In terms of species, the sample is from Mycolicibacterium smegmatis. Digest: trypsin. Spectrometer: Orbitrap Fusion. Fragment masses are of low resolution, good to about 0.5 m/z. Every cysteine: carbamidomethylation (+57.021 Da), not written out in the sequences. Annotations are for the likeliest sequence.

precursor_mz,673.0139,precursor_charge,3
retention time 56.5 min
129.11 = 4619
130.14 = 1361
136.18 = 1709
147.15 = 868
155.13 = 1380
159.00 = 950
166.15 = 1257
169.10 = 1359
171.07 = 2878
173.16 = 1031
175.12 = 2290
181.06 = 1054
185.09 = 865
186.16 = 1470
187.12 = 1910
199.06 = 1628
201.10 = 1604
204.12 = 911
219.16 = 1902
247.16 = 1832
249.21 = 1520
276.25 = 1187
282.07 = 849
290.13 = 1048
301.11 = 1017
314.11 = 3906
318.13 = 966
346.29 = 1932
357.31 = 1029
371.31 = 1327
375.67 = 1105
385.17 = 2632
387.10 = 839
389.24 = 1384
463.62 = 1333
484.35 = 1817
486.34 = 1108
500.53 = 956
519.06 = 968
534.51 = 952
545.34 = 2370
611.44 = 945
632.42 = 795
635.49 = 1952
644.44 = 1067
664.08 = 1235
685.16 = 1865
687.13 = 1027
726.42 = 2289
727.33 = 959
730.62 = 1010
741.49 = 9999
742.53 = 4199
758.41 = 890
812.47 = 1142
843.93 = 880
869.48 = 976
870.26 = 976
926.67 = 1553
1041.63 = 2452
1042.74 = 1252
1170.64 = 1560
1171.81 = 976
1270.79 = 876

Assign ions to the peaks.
[(175.12, "y_1 +R"), (276.25, "y_2 +T"), (389.24, "y_3 +L"), (545.34, "y_5 +GV"), (644.44, "y_6 +V"), (741.49, "y_7 +P"), (869.48, "y_8 +K"), (926.67, "y_9 +G"), (1041.63, "y_10 +D"), (1170.64, "y_11 +E"), (635.49, "y_12^2 +V"), (685.16, "y_13^2 +V"), (758.41, "y_14^2 +M[Oxidation]"), (843.93, "y_16^2 +AV"), (199.06, "b_2-H2O"), (314.11, "b_3-H2O"), (385.17, "b_4-H2O"), (632.42, "b_6-NH3"), (371.31, "y_7^2 or y_3-H2O"), (742.53, "y_7 iso1"), (1042.74, "y_10 iso1"), (1171.81, "y_11 iso1")]

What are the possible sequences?
1. ESDAVM[Oxidation]VVEDGKPVGVLTR [high]

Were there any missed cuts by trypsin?
There are none.

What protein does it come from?
Cystathionine beta-synthase (MSMEG_5270, A0R2X8), residues 431 to 449.